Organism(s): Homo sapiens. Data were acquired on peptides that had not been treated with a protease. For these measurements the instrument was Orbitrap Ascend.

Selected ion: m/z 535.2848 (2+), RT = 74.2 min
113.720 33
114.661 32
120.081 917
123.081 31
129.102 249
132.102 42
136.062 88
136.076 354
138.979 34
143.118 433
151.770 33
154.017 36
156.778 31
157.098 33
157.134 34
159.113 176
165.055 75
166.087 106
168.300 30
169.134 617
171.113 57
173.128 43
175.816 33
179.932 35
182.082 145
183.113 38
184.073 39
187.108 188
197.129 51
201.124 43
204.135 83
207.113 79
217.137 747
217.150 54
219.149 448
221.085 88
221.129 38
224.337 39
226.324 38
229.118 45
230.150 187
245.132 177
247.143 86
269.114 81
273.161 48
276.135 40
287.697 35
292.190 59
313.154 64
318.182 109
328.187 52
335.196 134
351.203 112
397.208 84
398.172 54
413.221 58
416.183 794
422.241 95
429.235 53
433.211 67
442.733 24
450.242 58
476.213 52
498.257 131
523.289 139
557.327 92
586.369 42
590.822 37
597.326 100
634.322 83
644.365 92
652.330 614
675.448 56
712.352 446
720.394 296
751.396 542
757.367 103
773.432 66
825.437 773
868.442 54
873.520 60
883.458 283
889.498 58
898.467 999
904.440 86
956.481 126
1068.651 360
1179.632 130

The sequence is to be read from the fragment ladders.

The precursor, m/z 535.2848 with charge state 2+, has neutral mass 1068.555 Da.

y series, read from the C-terminus, beginning at water plus a proton (19.018):
y1 182.082: +163.064 = Y
y2 269.114: +87.032 = S
y3 397.208: +128.094 = K
y4 498.257: +101.049 = T
y5 597.326: +99.069 = V
y6 712.352: +115.026 = D
y7 825.437: +113.085 = L/I
y8 956.481: +131.044 = M
Subtracting the last y ion from MH+: 113.08 = L/I

The sequence assigned to this spectrum is LMIDVTKSY, and its computed mass is 1068.553 Da. Caveat: nothing in these steps tells L from I.

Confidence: high
Annotation:
182.082,y1 +Y
269.114,y2 +S
397.208,y3 +K
498.257,y4 +T
597.326,y5 +V
712.352,y6 +D
825.437,y7 +I
413.221,y7 2+
956.481,y8 +M
245.132,b2 +LM
217.137,a2
328.187,int(IDV)
429.235,int(IDVT)
136.076,imm(Y)